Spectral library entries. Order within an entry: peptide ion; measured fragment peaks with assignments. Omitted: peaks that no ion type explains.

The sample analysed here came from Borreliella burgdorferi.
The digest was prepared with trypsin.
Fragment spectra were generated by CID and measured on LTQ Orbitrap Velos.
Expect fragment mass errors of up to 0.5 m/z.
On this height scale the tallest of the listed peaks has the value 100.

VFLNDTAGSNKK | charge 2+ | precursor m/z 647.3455
(219.19,11) = a2; (247.18,14) = b2; (343.23,7) = b3-NH3; (467.75,9) = y9++; (515.43,14) = y5-H2O or y10-H2O++; (524.35,85) = y10++; (533.31,17) = y5; (574.38,9) = b11++; (589.35,18) = b5; (590.44,8) = b5 isotope;
(597.95,44) = y11++; (638.68,100) = precursor-H2O++; (705.47,39) = y7; (820.50,14) = y8; (917.47,7) = y9-NH3; (934.44,26) = y9; (935.53,15) = y9 isotope; (1019.51,6) = b10; (1047.64,22) = y10; (1048.64,12) = y10 isotope
P(correct): 0.99

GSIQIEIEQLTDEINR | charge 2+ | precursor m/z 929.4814
(289.27,19) = y2; (513.22,12) = y4-H2O; (531.29,45) = y4; (628.40,27) = b6; (646.28,89) = y5; (647.37,30) = y5 isotope; (747.37,100) = y6; (748.31,22) = y6 isotope; (801.38,21) = y13++; (857.37,17) = y14++;
(860.63,48) = y7; (861.46,18) = y7 isotope; (920.65,88) = precursor-H2O++; (980.57,12) = b9-H2O; (988.52,55) = y8; (998.59,16) = b9; (1094.49,21) = b10-NH3; (1111.53,52) = b10; (1112.66,32) = b10 isotope; (1117.54,91) = y9;
(1118.59,48) = y9 isotope; (1195.61,25) = b11-NH3; (1212.62,48) = b11; (1213.70,27) = b11 isotope; (1230.63,23) = y10; (1359.59,22) = y11; (1456.60,16) = b13; (1472.75,28) = y12; (1569.80,55) = b14; (1570.91,14) = b14 isotope
P(correct): 0.99

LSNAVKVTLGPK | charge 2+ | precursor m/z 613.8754
(226.18,3) = y2-H2O; (244.22,5) = y2; (283.20,3) = y3-H2O; (301.29,12) = y3; (315.27,4) = b3; (358.34,6) = a4; (386.23,16) = b4; (414.36,10) = y4; (415.24,3) = y4 isotope; (457.13,11) = y9++ or a5;
(467.35,5) = b5-H2O; (468.30,7) = b5-NH3; (485.34,10) = b5; (513.97,69) = y10++; (515.28,22) = y5; (516.36,4) = y5 isotope; (557.49,61) = y11++; (595.23,12) = b6-H2O; (605.06,100) = precursor-H2O++; (694.36,3) = b7-H2O;
(712.40,6) = b7; (724.55,4) = y7-H2O; (742.50,85) = y7; (743.52,28) = y7 isotope; (841.56,48) = y8; (842.55,20) = y8 isotope; (912.52,18) = y9; (913.57,9) = y9 isotope; (926.51,5) = b9; (983.51,5) = b10;
(1026.60,10) = y10; (1027.58,6) = y10 isotope
P(correct): 0.99